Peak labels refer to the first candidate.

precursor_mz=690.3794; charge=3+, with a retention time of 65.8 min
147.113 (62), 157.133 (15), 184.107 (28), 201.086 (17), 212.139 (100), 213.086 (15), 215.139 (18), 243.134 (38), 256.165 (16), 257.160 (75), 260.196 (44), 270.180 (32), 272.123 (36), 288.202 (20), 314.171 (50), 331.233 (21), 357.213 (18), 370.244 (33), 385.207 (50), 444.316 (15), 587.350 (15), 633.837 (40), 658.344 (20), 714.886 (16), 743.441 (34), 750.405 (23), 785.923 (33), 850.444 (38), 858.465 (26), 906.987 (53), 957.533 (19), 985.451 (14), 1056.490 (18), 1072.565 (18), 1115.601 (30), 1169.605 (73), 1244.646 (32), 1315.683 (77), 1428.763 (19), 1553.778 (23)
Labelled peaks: 147.113 = y1 | 260.196 = y2 | 331.233 = y3 | 444.316 = y4 | 1115.601 = y10 | 1244.646 = y11 | 1315.683 = y12 | 658.344 = y12++ | 1428.763 = y13 | 714.886 = y13++ | 750.405 = y14++ | 785.923 = y15++ | 850.444 = y16++ | 906.987 = y17++ | 257.160 = b2 | 370.244 = b3 | 201.086 = internal EA | 215.139 = internal LE-CO | 243.134 = internal LE | 256.165 = internal AAI | 272.123 = internal EAA | 314.171 = internal LEA | 385.207 = internal LEAA
ID: [+57.0215]-AKLEAAIAEAEERGELALK
P(correct): 70%
Next best: another sequence or form [30%]

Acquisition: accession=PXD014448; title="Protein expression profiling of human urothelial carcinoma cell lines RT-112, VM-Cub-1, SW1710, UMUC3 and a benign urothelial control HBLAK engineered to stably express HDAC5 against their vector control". Biological source: Homo sapiens. Conditions of this sample: strain: RT-112; material: cultured cells; genotype: HDAC5 overexpression (lentiviral); health: urothelial carcinoma; medium: DMEM GlutaMAX with 10% fetal calf serum. The peptides come from proteins digested with trypsin. Instrument = Q Exactive; fragmentation = HCD.